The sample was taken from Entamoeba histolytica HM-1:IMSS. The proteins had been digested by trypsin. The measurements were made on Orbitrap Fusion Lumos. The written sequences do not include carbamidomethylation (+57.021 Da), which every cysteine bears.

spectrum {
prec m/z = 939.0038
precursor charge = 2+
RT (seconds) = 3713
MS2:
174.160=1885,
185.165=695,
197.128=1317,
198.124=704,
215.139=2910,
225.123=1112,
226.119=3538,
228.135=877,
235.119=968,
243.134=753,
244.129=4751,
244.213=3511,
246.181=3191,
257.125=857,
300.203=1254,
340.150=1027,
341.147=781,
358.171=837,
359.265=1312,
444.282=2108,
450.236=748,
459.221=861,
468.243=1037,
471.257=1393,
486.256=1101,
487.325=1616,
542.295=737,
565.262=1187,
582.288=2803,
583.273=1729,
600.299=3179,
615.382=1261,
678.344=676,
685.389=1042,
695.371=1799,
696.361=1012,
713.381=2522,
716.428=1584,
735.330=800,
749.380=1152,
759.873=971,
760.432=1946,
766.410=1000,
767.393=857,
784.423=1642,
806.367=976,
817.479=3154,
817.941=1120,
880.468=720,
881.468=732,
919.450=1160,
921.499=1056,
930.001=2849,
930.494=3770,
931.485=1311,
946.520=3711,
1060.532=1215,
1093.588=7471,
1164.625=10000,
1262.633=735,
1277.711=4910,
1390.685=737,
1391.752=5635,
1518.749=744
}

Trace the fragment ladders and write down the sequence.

A neutral mass of 1875.993 Da follows from the precursor at m/z 939.0038 with charge 2+.

y-ion ladder, read starting at the C-terminus, from H2O plus a proton (19.018):
y2 246.181: +227.163 = a gap (could be K + V, in either order)
y3 359.265: +113.084 = L/I
y4 487.325: +128.060 = Q
y5 615.382: +128.057 = Q
y6 716.428: +101.046 = T
y7 817.479: +101.051 = T
y8 946.520: +129.041 = E
y9 1093.588: +147.068 = F
y10 1164.625: +71.037 = A
y11 1277.711: +113.086 = L/I
y12 1391.752: +114.041 = N
Gap from the last y ion to MH+: 485.25 = a stretch of undetermined residues

Here is the b series, read from the N-terminus and starting from a proton (1.007):
b2 243.134: +242.127 = a gap (could be E + L/I, or K + N, in either order)
b4 486.256: +243.122 = a gap (could be D + K, or R + S, in either order)
b5 600.299: +114.043 = N
b6 713.381: +113.082 = L/I
b7 784.423: +71.042 = A
b8 931.485: +147.062 = F
b9 1060.532: +129.047 = E
b11 1262.633: +202.101 = perhaps T + T
b12 1390.685: +128.052 = Q
b13 1518.749: +128.064 = Q
Spacing between the final b ion and MH+ minus water: 340.24 = a stretch of undetermined residues

These singly charged ions give only part of the sequence: {242.127}{243.122}NLAFETTQQL{227.163}. L stands for leucine or isoleucine, which have the same mass.

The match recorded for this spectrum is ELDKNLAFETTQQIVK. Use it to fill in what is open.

Gap 242.127 -> EL (242.127)
Gap 243.122 -> DK (243.122)
Gap 227.163 -> VK (227.163)
Whole peptide: calculated 1875.994 Da, measured 1875.993.

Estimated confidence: 99%
Annotation: y2 +VK = 246.181; y3 +I = 359.265; y4 +Q = 487.325; y5 +Q = 615.382; y6 +T = 716.428; y7 +T = 817.479; y8 +E = 946.520; y9 +F = 1093.588; y10 +A = 1164.625; y11 +L = 1277.711; y12 +N = 1391.752; y13++ +K = 760.432; y14++ +D = 817.941; b2 +EL = 243.134; b4 +DK = 486.256; b5 +N = 600.299; b6 +L = 713.381; b7 +A = 784.423; b8 +F = 931.485; b9 +E = 1060.532; b11 +TT = 1262.633; b12 +Q = 1390.685; b13 +Q = 1518.749; b13++ = 759.873; b2-H2O = 225.123; b3-H2O = 340.150; b4-H2O = 468.243; b5-H2O = 582.288; b5-NH3 = 583.273; b6-H2O = 695.371; b6-NH3 = 696.361; b7-H2O = 766.410; b7-NH3 = 767.393; a2 = 215.139; a6 = 685.389; p-H2O++ = 930.001; p-NH3++ = 930.494; internal-NL = 228.135; internal-DK = 244.129; internal-QQ = 257.125; internal-DKN = 358.171; internal-TTQQ = 459.221; internal-LDKN = 471.257